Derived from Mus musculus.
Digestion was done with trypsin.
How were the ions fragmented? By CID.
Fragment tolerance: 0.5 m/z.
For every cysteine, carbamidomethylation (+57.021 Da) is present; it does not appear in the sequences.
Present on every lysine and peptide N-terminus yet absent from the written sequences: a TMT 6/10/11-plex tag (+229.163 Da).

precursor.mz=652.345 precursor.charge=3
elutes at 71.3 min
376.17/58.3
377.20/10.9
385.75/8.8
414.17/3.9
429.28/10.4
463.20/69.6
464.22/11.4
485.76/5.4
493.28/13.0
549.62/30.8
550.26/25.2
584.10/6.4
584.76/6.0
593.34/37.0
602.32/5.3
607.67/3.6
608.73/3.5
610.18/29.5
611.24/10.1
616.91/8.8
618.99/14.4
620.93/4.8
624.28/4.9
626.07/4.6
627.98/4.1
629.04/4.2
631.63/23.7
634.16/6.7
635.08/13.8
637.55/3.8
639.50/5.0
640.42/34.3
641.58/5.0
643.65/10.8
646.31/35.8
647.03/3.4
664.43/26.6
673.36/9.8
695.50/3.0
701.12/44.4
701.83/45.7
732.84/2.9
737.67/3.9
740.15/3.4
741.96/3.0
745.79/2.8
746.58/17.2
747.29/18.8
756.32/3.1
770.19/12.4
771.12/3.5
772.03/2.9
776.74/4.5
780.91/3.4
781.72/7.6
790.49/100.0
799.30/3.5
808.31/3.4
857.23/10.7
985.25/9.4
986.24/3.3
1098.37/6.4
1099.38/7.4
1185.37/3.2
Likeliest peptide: LAPTEDELSCFSK
Certainty: 0.99
Other contenders: none found
PTMs: only the fixed ones
Formula: C80[13C]8H141N17[15N]2O28S
Matched intensity: 62%
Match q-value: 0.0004
Protein: Activating transcription factor 7-interacting protein 1 (Atf7ip, Q7TT18)
Protein positions: 480-492
Species: Mus musculus
Measured neutral mass: 1954.013 Da
Fragment matches:
376.17,y1
377.20,y1 13C
385.75,y4 2+
414.17,b2
463.20,y2
464.22,y2 13C
485.76,y6 2+
493.28,b7 2+ or b3-H2O
549.62,b8 2+
550.26,y7 2+
593.34,b9 2+
607.67,y8 2+
610.18,y3
611.24,y3 13C
646.31,precursor-H2O 3+
664.43,b10-H2O 2+
673.36,b10 2+
747.29,b11 2+
770.19,y4
790.49,b12 2+
857.23,y5
985.25,b7
986.24,b7 13C
1098.37,b8
1099.38,y7
1185.37,b9